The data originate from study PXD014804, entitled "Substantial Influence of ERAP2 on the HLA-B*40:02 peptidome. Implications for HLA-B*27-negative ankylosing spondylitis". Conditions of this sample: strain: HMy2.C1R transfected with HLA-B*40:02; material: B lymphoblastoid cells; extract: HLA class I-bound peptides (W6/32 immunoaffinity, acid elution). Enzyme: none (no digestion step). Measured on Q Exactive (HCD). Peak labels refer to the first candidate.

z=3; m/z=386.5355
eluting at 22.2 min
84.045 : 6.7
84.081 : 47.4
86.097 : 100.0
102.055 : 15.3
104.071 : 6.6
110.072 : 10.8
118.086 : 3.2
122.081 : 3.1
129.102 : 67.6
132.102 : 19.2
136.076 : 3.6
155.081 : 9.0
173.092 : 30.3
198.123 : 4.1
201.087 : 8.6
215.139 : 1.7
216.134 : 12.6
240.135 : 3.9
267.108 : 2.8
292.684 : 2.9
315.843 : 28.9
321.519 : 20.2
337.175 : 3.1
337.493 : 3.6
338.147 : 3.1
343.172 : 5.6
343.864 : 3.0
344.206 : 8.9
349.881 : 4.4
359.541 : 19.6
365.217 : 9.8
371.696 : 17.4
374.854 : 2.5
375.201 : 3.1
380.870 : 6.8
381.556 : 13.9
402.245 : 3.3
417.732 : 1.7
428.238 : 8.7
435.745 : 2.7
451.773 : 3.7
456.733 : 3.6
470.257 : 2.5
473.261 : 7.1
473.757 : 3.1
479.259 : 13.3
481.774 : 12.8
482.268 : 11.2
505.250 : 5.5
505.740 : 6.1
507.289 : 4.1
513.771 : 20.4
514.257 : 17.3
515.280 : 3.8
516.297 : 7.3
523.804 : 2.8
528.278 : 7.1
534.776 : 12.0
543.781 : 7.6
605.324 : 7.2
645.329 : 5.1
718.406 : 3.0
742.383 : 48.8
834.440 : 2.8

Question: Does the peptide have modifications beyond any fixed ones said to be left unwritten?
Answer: No, nothing to report.

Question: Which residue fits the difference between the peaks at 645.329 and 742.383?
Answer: The distance between the peaks is 97.054, which fits the residue mass of proline (P), 97.053.

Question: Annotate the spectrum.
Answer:
ion	m/z
imm. E-H2O	84.045
imm. K-NH3	84.081
imm. L/I	86.097
imm. E	102.055
y1	132.102
a2	173.092
b2	201.087
y6²⁺	371.696
y3	402.245
y7²⁺	435.745
y8-H2O²⁺	470.257
y8²⁺	479.259
y4-NH3	514.257
y9-H2O²⁺	534.776
y9²⁺	543.781
y5	645.329
y6	742.383

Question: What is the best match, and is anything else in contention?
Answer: AESKPNENRL
Reliability: high, 99%

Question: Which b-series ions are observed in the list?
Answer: b2.